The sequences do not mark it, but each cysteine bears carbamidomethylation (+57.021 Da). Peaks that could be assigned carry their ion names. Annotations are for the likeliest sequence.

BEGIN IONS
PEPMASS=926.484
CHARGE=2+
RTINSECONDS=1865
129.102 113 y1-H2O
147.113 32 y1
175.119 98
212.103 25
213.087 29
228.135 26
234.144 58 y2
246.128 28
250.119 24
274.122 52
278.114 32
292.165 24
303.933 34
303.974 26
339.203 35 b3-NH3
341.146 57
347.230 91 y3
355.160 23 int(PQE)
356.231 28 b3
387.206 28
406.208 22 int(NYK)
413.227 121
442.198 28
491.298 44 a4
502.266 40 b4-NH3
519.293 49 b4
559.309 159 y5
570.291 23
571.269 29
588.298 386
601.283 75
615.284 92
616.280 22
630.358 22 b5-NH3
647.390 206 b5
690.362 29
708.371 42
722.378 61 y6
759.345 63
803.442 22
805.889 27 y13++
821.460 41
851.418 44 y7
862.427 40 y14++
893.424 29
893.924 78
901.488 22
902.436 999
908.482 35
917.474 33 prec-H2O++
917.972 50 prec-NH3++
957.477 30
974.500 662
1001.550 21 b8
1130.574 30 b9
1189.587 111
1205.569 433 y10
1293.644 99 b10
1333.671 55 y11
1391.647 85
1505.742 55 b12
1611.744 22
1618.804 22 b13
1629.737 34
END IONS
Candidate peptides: {"KLNYKPQEEYPDLSK": 0.99}
Bond coverage: 11 of 14
From protein: Creatine kinase M-type (Ckm, P07310)
Protein's organism: Mus musculus
Termini: one end was not made by the enzyme

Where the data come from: Source species: Mus musculus. The proteins had been digested by trypsin. MS2 spectra: HCD, acquired on Q Exactive HF.